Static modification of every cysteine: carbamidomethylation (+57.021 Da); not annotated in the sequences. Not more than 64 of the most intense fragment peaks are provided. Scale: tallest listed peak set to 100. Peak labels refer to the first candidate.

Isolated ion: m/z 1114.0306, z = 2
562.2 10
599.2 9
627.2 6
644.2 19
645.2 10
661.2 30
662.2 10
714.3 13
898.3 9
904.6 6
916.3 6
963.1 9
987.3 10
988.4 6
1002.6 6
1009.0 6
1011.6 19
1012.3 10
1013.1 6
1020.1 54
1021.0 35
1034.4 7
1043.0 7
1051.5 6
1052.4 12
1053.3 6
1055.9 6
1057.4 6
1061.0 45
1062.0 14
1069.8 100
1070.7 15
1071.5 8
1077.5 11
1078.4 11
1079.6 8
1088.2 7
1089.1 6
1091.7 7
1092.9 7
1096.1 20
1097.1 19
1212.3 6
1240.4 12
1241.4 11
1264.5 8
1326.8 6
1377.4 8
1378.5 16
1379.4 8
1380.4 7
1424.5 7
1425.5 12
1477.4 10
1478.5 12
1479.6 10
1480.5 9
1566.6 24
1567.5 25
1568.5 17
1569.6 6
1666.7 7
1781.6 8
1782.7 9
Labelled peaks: y8 = 916.3, y9 +A = 987.3, y11 +NY = 1264.5, y12 +N = 1378.5, y14 +ST = 1566.6, b5 = 562.2, b6 +V = 661.2, b10 = 1077.5, b11 +Y = 1240.4, b13 +AL = 1424.5, b16 +DEI = 1781.6, y8-H2O = 898.3, b6-NH3 = 644.2, b6-NH3 M+1 = 645.2, b6 M+1 = 662.2, y9 M+1 = 988.4, b11 M+1 = 1241.4, y12 M+1 = 1379.4, y14 M+1 = 1567.5, b16 M+1 = 1782.7
Likeliest peptide: VNYANVSTNNYALDEIQEVA (very strong)
Mods: none
Theoretical neutral mass: 2226.0441 Da
Precursor mass error: +1.2 ppm
Bonds covered: 9 of 19
Neutral mass: 2226.047 Da

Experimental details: Protease used: trypsin. Fragmentation mode: CID. Expect fragment mass errors of up to 0.5 m/z.